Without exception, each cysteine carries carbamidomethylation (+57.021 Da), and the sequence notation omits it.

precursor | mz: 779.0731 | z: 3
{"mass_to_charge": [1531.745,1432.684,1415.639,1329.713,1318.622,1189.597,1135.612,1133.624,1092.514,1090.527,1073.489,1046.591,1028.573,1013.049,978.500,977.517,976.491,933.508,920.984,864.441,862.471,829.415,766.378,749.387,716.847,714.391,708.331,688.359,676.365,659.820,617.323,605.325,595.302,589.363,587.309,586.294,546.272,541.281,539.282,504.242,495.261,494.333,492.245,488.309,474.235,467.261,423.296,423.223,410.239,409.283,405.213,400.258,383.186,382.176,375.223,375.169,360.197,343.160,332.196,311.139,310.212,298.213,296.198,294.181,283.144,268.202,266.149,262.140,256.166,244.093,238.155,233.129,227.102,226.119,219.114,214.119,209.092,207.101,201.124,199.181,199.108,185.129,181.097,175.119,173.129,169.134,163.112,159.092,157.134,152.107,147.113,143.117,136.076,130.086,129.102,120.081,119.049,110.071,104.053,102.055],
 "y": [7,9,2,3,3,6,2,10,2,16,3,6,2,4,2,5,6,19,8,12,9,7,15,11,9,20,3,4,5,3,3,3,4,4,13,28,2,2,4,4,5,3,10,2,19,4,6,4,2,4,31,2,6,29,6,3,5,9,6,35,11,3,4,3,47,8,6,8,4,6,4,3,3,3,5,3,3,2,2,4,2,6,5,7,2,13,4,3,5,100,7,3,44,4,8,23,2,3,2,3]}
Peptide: YFALLK[Crotonyl]VNEVNFDKPENAR
How sure: high
Other contenders: none close
Error: -1.4 ppm
Cleavages seen: 15 of 18
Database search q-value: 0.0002
Source protein: Transcription termination factor Rho (rho, P0AG32)
Observed mass: 2334.197 Da
Fragment matches: a2 (283.14), immonium Y (136.08), b2 (311.14), b3 (382.18), y5 (586.29), immonium F (120.08), y6 (714.39), y9 (1090.53), y13^2 (766.38), y14^2 (864.44), internal-LK[Crotonyl] (310.21), y12^2 (716.85), y12 (1432.68), internal-VNE (343.16), y15^2 (920.98), internal-K[Crotonyl]V-CO (268.20), y7 (829.42), y1 (175.12), y13 (1531.75), internal-FAL (332.20), y10 (1189.60), internal-LLK[Crotonyl] (423.30), internal-AL (185.13), y8 (976.49), internal-NE (244.09), y16^2 (977.52), internal-AL-CO (157.13), internal-FA (219.11), y3 (360.20), b4 (495.26), y17^2 (1013.05), internal-K[Crotonyl]VNE (539.28), internal-K[Crotonyl]V (296.20), internal-LK[Crotonyl]V (409.28), y10^2 (595.30), internal-PE-H2O (209.09), internal-ALL (298.21), y12-NH3^2 (708.33), internal-PE (227.10), immonium E (102.06), internal-ALLK[Crotonyl] (494.33), y9-NH3 (1073.49), y11^2 (659.82), internal-VN (214.12), internal-K[Crotonyl]VN (410.24), internal-PE-CO (199.11)

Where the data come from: organism=Escherichia coli. The study asks whether lysine crotonylation occurs in Escherichia coli and how the crotonyltransferase YjgM affects polymyxin resistance through crotonylation of PmrA. Crotonylated peptides were enriched from whole-cell protein digests and analysed by LC-MS/MS. Only one wild-type run is deposited here. Sample details: material: whole-cell protein; genotype: wild type; extract: crotonyl-lysine peptide enrichment. The proteins had been digested by trypsin. MS/MS on Q Exactive, fragmentation by HCD.